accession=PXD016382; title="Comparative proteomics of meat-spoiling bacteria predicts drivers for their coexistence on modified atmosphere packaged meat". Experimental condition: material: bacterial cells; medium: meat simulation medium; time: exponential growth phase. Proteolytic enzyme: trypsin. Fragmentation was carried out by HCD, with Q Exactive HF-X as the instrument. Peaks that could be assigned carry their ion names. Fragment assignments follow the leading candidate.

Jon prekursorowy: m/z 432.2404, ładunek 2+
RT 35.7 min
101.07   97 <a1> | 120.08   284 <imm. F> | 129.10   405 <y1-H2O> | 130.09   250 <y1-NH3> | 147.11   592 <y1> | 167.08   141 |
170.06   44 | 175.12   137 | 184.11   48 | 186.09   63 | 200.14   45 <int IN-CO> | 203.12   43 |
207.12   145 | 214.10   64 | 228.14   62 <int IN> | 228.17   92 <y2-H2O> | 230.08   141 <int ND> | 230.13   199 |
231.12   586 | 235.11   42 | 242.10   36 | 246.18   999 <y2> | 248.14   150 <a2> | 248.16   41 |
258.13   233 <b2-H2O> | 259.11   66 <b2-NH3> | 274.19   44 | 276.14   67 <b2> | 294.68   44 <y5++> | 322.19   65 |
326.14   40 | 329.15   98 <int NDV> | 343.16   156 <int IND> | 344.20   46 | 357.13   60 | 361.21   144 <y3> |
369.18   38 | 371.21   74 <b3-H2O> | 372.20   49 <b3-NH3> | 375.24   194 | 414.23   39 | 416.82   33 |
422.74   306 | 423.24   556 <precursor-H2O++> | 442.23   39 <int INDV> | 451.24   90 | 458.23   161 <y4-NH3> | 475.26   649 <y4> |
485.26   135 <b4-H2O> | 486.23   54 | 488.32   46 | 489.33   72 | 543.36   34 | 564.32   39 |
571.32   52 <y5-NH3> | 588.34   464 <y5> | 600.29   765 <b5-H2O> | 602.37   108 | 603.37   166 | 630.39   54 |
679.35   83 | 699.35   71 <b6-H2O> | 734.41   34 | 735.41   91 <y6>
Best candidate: QFINDVK
Match confidence: 99%
Mods: none
Monoisotopic mass: 862.4549 Da
Mass error: +13.2 ppm
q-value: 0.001
Order not shown by the fragments: none